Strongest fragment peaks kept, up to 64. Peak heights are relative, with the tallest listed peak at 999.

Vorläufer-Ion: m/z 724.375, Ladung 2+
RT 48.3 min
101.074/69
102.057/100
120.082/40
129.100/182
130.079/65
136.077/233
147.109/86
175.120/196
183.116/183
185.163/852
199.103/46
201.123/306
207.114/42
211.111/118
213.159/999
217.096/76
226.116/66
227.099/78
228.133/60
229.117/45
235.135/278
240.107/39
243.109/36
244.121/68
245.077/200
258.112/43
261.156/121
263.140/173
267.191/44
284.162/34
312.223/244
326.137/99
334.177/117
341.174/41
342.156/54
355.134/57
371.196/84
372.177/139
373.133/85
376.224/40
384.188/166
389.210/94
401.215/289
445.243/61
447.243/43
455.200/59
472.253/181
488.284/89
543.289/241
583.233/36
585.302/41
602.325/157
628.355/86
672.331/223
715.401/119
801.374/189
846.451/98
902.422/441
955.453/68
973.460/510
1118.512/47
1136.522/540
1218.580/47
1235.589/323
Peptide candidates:
* VIVYATEEAAPER (secure)
PTMs: none | Molecular formula: C64H102N16O22 | Calculated mass: 1446.7355 Da | Intensity explained: 58% | Bond coverage: 10 of 12 | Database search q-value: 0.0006
Fragment annotation:
- imm Y, 136.08
- y1, 175.12
- a2, 185.16
- b2, 213.16
- internal VY, 263.14
- internal VYA, 334.18
- internal IVY, 376.22
- y3-NH3, 384.19
- y3, 401.22
- y4, 472.25
- y5, 543.29
- y6, 672.33
- y7, 801.37
- y8, 902.42
- y9-H2O, 955.45
- y9, 973.46
- y10-H2O, 1118.51
- y10, 1136.52
- y11, 1235.59
Probably mixed in: EVDEQMINVQNK, charge 2, m/z 723.85; its peaks: b2 229.12, y2 261.16, y4 488.28, y5 602.33, y7 846.45, y10 1218.58

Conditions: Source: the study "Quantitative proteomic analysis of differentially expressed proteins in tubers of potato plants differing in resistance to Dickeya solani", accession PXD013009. In terms of species, the sample is from Solanum tuberosum. The sample: material: tuber tissue. Proteolysis was carried out with trypsin. Measurements were performed with Q Exactive as the instrument.